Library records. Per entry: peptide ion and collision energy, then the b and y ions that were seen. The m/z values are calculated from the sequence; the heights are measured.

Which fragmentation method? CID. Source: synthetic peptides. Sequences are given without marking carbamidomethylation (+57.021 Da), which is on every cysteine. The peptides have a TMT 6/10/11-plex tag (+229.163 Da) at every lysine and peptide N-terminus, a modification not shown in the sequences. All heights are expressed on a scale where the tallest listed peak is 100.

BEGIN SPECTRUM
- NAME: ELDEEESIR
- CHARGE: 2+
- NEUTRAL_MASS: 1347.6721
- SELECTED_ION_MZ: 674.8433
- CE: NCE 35
	mz 288.203 intens 3 [y(2)]
	mz 359.213 intens 18 [b(1)]
	mz 375.235 intens 23 [y(3)]
	mz 472.297 intens 9 [b(2)]
	mz 504.278 intens 35 [y(4)]
	mz 587.324 intens 100 [b(3)]
	mz 633.320 intens 24 [y(5)]
	mz 716.366 intens 25 [b(4)]
	mz 762.363 intens 77 [y(6)]
	mz 845.409 intens 40 [b(5)]
	mz 877.390 intens 14 [y(7)]
	mz 974.452 intens 43 [b(6)]
	mz 990.474 intens 22 [y(8)]
	mz 1061.484 intens 20 [b(7)]
	mz 1174.568 intens 13 [b(8)]
END SPECTRUM

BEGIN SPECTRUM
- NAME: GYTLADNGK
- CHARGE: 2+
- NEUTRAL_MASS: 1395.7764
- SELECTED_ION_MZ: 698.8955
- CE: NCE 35
	mz 287.192 intens 5 [b(1)]
	mz 376.276 intens 9 [y(1)]
	mz 433.297 intens 7 [y(2)]
	mz 450.255 intens 9 [b(2)]
	mz 547.340 intens 100 [y(3)]
	mz 551.303 intens 11 [b(3)]
	mz 662.367 intens 30 [y(4)]
	mz 664.387 intens 18 [b(4)]
	mz 733.404 intens 17 [y(5)]
	mz 735.424 intens 20 [b(5)]
	mz 846.488 intens 6 [y(6)]
	mz 850.451 intens 87 [b(6)]
	mz 947.536 intens 10 [y(7)]
	mz 964.494 intens 5 [b(7)]
	mz 1021.515 intens 3 [b(8)]
	mz 1110.599 intens 2 [y(8)]
END SPECTRUM

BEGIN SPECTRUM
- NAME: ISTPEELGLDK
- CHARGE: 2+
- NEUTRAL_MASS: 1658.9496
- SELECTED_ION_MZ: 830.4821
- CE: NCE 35
	mz 343.254 intens 37 [b(1)]
	mz 376.276 intens 87 [y(1)]
	mz 430.286 intens 32 [b(2)]
	mz 491.303 intens 18 [y(2)]
	mz 531.334 intens 47 [b(3)]
	mz 565.319 intens 3 [y(8)(2+)]
	mz 604.387 intens 11 [y(3)]
	mz 615.843 intens 11 [y(9)(2+)]
	mz 628.387 intens 5 [b(4)]
	mz 659.359 intens 8 [y(10)(2+)]
	mz 661.408 intens 37 [y(4)]
	mz 757.429 intens 32 [b(5)]
	mz 774.492 intens 45 [y(5)]
	mz 886.472 intens 37 [b(6)]
	mz 903.535 intens 24 [y(6)]
	mz 999.556 intens 24 [b(7)]
	mz 1032.578 intens 5 [y(7)]
	mz 1056.578 intens 11 [b(8)]
	mz 1129.630 intens 100 [y(8)]
	mz 1169.661 intens 11 [b(9)]
	mz 1230.678 intens 18 [y(9)]
	mz 1284.688 intens 79 [b(10)]
	mz 1317.710 intens 53 [y(10)]
END SPECTRUM

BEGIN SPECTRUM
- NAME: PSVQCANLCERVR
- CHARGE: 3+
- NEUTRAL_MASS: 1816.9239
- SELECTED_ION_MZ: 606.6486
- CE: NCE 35
	mz 175.119 intens 7 [y(1)]
	mz 215.648 intens 20 [y(3)(2+)]
	mz 274.187 intens 8 [y(2)]
	mz 280.169 intens 3 [y(4)(2+)]
	mz 360.185 intens 3 [y(5)(2+)]
	mz 414.255 intens 20 [b(2)]
	mz 416.727 intens 8 [y(6)(2+)]
	mz 430.288 intens 5 [y(3)]
	mz 473.748 intens 8 [y(7)(2+)]
	mz 509.267 intens 11 [y(8)(2+)]
	mz 513.323 intens 36 [b(3)]
	mz 559.331 intens 8 [y(4)]
	mz 589.282 intens 13 [y(9)(2+)]
	mz 641.382 intens 39 [b(4)]
	mz 653.311 intens 8 [y(10)(2+)]
	mz 702.845 intens 43 [y(11)(2+)]
	mz 719.362 intens 8 [y(5)]
	mz 746.361 intens 16 [y(12)(2+)]
	mz 772.879 intens 51 [b(11)(2+)]
	mz 801.413 intens 16 [b(5)]
	mz 822.413 intens 74 [b(12)(2+)]
	mz 832.446 intens 100 [y(6)]
	mz 872.450 intens 15 [b(6)]
	mz 946.489 intens 3 [y(7)]
	mz 986.493 intens 15 [b(7)]
	mz 1099.577 intens 3 [b(8)]
	mz 1388.650 intens 11 [b(10)]
END SPECTRUM

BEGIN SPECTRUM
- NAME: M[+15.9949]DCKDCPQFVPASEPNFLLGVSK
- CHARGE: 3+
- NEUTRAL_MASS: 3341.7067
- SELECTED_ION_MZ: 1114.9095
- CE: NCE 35
	mz 376.276 intens 3 [y(1)]
	mz 377.206 intens 1 [b(1)]
	mz 463.308 intens 9 [y(2)]
	mz 492.233 intens 4 [b(2)]
	mz 505.264 intens 1 [b(4)(2+)]
	mz 562.376 intens 15 [y(3)]
	mz 602.369 intens 2 [y(9)(2+)]
	mz 619.398 intens 16 [y(4)]
	mz 642.793 intens 4 [b(6)(2+)]
	mz 732.482 intens 12 [y(5)]
	mz 755.349 intens 14 [b(8)(2+)]
	mz 794.451 intens 24 [y(13)(2+)]
	mz 828.883 intens 44 [b(9)(2+)]
	mz 843.985 intens 2 [y(14)(2+)]
	mz 845.566 intens 10 [y(6)]
	mz 878.417 intens 90 [b(10)(2+)]
	mz 917.519 intens 1 [y(15)(2+)]
	mz 926.943 intens 2 [b(11)(2+)]
	mz 962.462 intens 10 [b(12)(2+)]
	mz 992.634 intens 3 [y(7)]
	mz 1005.978 intens 3 [b(13)(2+)]
	mz 1030.075 intens 3 [y(17)(2+)]
	mz 1070.499 intens 35 [b(14)(2+)]
	mz 1106.677 intens 3 [y(8)]
	mz 1124.548 intens 6 [b(5)]
	mz 1176.047 intens 1 [b(16)(2+)]
	mz 1203.730 intens 44 [y(9)]
	mz 1249.581 intens 3 [b(17)(2+)]
	mz 1284.579 intens 3 [b(6)]
	mz 1306.123 intens 5 [b(18)(2+)]
	mz 1332.772 intens 5 [y(10)]
	mz 1346.233 intens 2 [y(20)(2+)]
	mz 1362.665 intens 7 [b(19)(2+)]
	mz 1391.176 intens 6 [b(20)(2+)]
	mz 1419.804 intens 8 [y(11)]
	mz 1426.248 intens 13 [y(21)(2+)]
	mz 1440.710 intens 7 [b(21)(2+)]
	mz 1483.761 intens 3 [y(22)(2+)]
	mz 1490.842 intens 3 [y(12)]
	mz 1509.690 intens 2 [b(8)]
	mz 1587.894 intens 100 [y(13)]
	mz 1656.758 intens 4 [b(9)]
	mz 1686.963 intens 6 [y(14)]
	mz 1755.827 intens 20 [b(10)]
	mz 1834.031 intens 2 [y(15)]
	mz 1852.880 intens 1 [b(11)]
	mz 1923.917 intens 1 [b(12)]
END SPECTRUM

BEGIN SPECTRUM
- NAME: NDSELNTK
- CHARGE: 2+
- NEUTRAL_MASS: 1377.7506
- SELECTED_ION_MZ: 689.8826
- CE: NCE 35
	mz 344.213 intens 14 [b(1)]
	mz 376.276 intens 25 [y(1)]
	mz 417.250 intens 2 [y(5)(2+)]
	mz 459.240 intens 100 [b(2)]
	mz 460.766 intens 2 [y(6)(2+)]
	mz 477.323 intens 19 [y(2)]
	mz 518.280 intens 4 [y(7)(2+)]
	mz 546.272 intens 12 [b(3)]
	mz 591.366 intens 18 [y(3)]
	mz 675.315 intens 44 [b(4)]
	mz 704.450 intens 34 [y(4)]
	mz 788.399 intens 13 [b(5)]
	mz 833.493 intens 9 [y(5)]
	mz 902.442 intens 23 [b(6)]
	mz 920.525 intens 96 [y(6)]
	mz 1003.489 intens 7 [b(7)]
	mz 1035.552 intens 15 [y(7)]
END SPECTRUM

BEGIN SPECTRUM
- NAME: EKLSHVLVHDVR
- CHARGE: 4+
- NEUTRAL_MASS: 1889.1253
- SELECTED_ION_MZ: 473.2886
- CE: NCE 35
	mz 175.119 intens 2 [y(1)]
	mz 263.640 intens 3 [y(4)(2+)]
	mz 274.187 intens 27 [y(2)]
	mz 313.174 intens 2 [y(5)(2+)]
	mz 351.887 intens 9 [b(5)(3+)]
	mz 369.716 intens 2 [y(6)(2+)]
	mz 384.910 intens 14 [b(6)(3+)]
	mz 389.214 intens 2 [y(3)]
	mz 419.251 intens 3 [y(7)(2+)]
	mz 422.604 intens 12 [b(7)(3+)]
	mz 455.627 intens 5 [b(8)(3+)]
	mz 458.797 intens 7 [b(4)(2+)]
	mz 501.313 intens 4 [b(9)(3+)]
	mz 526.273 intens 8 [y(4)]
	mz 527.326 intens 23 [b(5)(2+)]
	mz 539.656 intens 100 [b(10)(3+)]
	mz 572.678 intens 2 [b(11)(3+)]
	mz 576.861 intens 10 [b(6)(2+)]
	mz 625.342 intens 9 [y(5)]
	mz 633.403 intens 10 [b(7)(2+)]
	mz 682.937 intens 10 [b(8)(2+)]
	mz 738.426 intens 5 [y(6)]
END SPECTRUM